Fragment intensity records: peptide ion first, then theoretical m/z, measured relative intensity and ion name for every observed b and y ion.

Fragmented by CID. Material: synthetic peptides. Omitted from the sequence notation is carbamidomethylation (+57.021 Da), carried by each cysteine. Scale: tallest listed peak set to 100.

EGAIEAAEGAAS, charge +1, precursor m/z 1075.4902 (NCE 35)
571.2722 4 b6
576.2624 2 y7
642.3093 7 b7
705.3050 2 y8
771.3519 16 b8
818.3890 1 y9
828.3734 7 b9
899.4105 62 b10
970.4476 100 b11

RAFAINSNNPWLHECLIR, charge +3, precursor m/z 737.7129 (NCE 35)
280.1712 1 b5++
288.2030 4 y2
375.2139 3 b3
380.7086 2 b7++
401.2871 3 y3
414.2133 21 y6++
437.7301 4 b8++
446.2510 7 b4
470.7553 8 y7++
494.7516 16 b9++
543.2780 11 b10++
559.3351 20 b5
561.3177 25 y4
563.7949 6 y8++
612.3214 79 y9++
636.3176 9 b11++
669.3428 10 y10++
673.3780 17 b6
690.3604 36 y5
692.8597 9 b12++
726.3643 18 y11++
760.4100 6 b7
761.3891 15 b13++
769.8802 3 y12++
825.9104 20 b14++
827.4193 100 y6
874.4530 18 b8
883.4438 2 y14++
905.9257 9 b15++
918.9623 2 y15++
940.5033 56 y7
962.4678 13 b16++
988.4959 57 b9
992.4965 2 y16++
1019.0098 23 b17++
1028.0151 3 y17++
1085.5487 2 b10
1126.5826 13 y8
1223.6354 24 y9
1271.6279 7 b11
1337.6783 1 y10
1384.7120 10 b12

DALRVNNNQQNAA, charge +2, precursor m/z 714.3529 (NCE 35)
275.1350 1 y3
403.1936 2 y4
456.2565 5 b4
513.2598 1 b9++
531.2521 2 y5
555.3250 6 b5
577.2891 3 b10++
621.3209 3 y11++
634.3105 16 b11++
645.2951 5 y6
656.8395 2 y12++
669.8291 100 b12++
759.3380 3 y7
783.4108 5 b7
873.3809 3 y8
897.4537 4 b8
972.4493 3 y9
1025.5123 6 b9
1153.5708 7 b10

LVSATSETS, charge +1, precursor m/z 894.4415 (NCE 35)
300.1918 2 b3
371.2289 3 b4
423.1722 1 y4
472.2766 10 b5
524.2198 9 y5
559.3086 17 b6
595.2570 6 y6
682.2890 31 y7
688.3512 51 b7
789.3989 100 b8

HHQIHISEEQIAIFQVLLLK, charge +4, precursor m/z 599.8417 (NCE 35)
256.1418 1 b6+++
260.1969 7 y2
327.1670 2 b5++
357.2496 3 y6++
371.1808 2 b9+++
373.2809 46 y3
413.8670 4 b10+++
427.2250 1 b7++
430.7838 18 y7++
451.5617 17 b11+++
475.2408 63 b12+++
486.3650 24 y4
487.3259 20 y8++
512.9354 30 b13+++
516.2678 3 b4
522.8444 9 y9++
556.2676 8 b9++
561.9583 20 b14+++
579.3865 12 y10++
585.4334 31 y5
620.2969 35 b10++
627.6996 2 y16+++
637.6672 52 b16+++
643.4158 1 y11++
675.3619 62 b17+++
676.8389 47 b11++
707.9371 2 y12++
712.3575 100 b12++
713.4920 61 y6
750.7513 50 b19+++
753.7668 2 y19+++
768.8995 36 b13++
772.4583 1 y13++
815.9744 2 y14++
842.4337 9 b14++
853.4427 1 b7
860.5604 35 y7
872.5164 1 y15++
906.4630 10 b15++
955.9972 22 b16++
973.6445 23 y8
1012.5392 7 b17++
1044.6815 5 y9
1069.0813 8 b18++

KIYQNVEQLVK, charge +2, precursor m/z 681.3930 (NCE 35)
242.1863 6 b2
246.1812 9 y2
359.2653 8 y3
373.7134 1 b6++
405.2496 9 b3
438.2347 7 b7++
479.2718 2 y8++
487.3239 18 y4
502.2640 10 b8++
533.3082 5 b4
558.8060 12 b9++
560.8035 5 y9++
608.3402 4 b10++
616.3665 24 y5
617.3455 7 y10++
647.3511 3 b5
715.4349 15 y6
746.4196 13 b6
829.4778 38 y7
875.4622 23 b7
957.5364 26 y8
1003.5208 28 b8
1116.6047 33 b9
1120.5997 100 y9
1215.6732 34 b10
1233.6837 37 y10

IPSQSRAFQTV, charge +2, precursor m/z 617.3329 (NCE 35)
211.1441 3 b2
219.1339 9 y2
298.1761 1 b3
347.1925 4 y3
426.2347 2 b4
444.2403 1 b8++
494.2609 12 y4
508.2696 20 b9++
512.2645 3 y9++
513.2667 1 b5
558.7935 23 b10++
560.7909 100 y10++
669.3679 4 b6
721.3992 3 y6
740.4050 6 b7
808.4312 10 y7
887.4734 14 b8
936.4897 4 y8
1015.5320 19 b9
1023.5218 18 y9
1120.5746 5 y10

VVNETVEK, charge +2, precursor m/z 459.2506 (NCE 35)
199.1441 26 b2
276.1554 1 y2
313.1870 3 b3
360.1821 2 y6++
375.2238 2 y3
409.7163 2 y7++
442.2296 3 b4
476.2715 4 y4
605.3141 6 y5
719.3570 100 y6
771.3883 2 b7
818.4254 5 y7

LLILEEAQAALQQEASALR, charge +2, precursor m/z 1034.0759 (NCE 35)
288.2030 1 y2
340.2595 2 b3
359.2401 22 y3
446.2722 33 y4
453.3435 2 b4
517.3093 40 y5
579.3173 3 y11++
582.3861 4 b5
643.3466 3 y12++
646.3519 49 y6
678.8651 13 y13++
711.4287 9 b6
743.3864 2 y14++
774.4105 100 y7
782.4658 17 b7
807.9077 8 y15++
864.4498 19 y16++
902.4690 94 y8
910.5244 29 b8
920.9918 6 y17++
977.5338 2 y18++
981.5615 61 b9
1015.5531 85 y9
1052.5986 62 b10
1086.5902 83 y10
1157.6273 53 y11
1165.6827 73 b11
1285.6859 25 y12
1293.7413 33 b12
1356.7230 16 y13
1421.7998 23 b13
1485.7656 9 y14
1550.8424 35 b14
1614.8082 5 y15
1621.8795 26 b15
1708.9116 17 b16
1727.8922 1 y16
1779.9487 32 b17
1893.0327 24 b18

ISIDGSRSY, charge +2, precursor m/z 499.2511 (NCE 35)
182.0812 3 y1
201.1234 19 b2
269.1132 4 y2
314.2074 2 b3
399.1931 100 y7++
408.7141 3 b8++
425.2143 3 y3
429.2344 10 b4
442.7090 4 y8++
486.2558 2 b5
512.2463 7 y4
569.2678 15 y5
684.2947 99 y6
729.3890 3 b7
797.3788 47 y7
816.4210 4 b8
884.4108 16 y8

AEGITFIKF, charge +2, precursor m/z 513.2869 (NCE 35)
166.0863 22 y1
201.0870 33 b2
258.1085 12 b3
294.1812 62 y2
371.1925 33 b4
407.2653 13 y3
413.2471 2 y7++
430.7475 10 b8++
472.2402 10 b5
477.7684 6 y8++
554.3337 21 y4
619.3086 13 b6
655.3813 95 y5
732.3926 70 b7
768.4655 5 y6
825.4869 100 y7
860.4876 54 b8
954.5295 1 y8

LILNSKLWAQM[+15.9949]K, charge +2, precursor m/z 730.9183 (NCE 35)
227.1754 8 b2
294.1482 8 y2
340.2595 8 b3
454.3024 4 b4
493.2439 29 y4
541.3344 4 b5
561.2922 21 y9++
617.8343 100 y10++
657.8655 4 b11++
669.4294 12 b6
674.3763 12 y11++
679.3232 42 y5
782.5134 25 b7
792.4073 38 y6
920.5023 17 y7
968.5928 25 b8
1007.5342 25 y8
1039.6299 17 b9
1121.5771 25 y9
1167.6885 12 b10
1234.6613 21 y10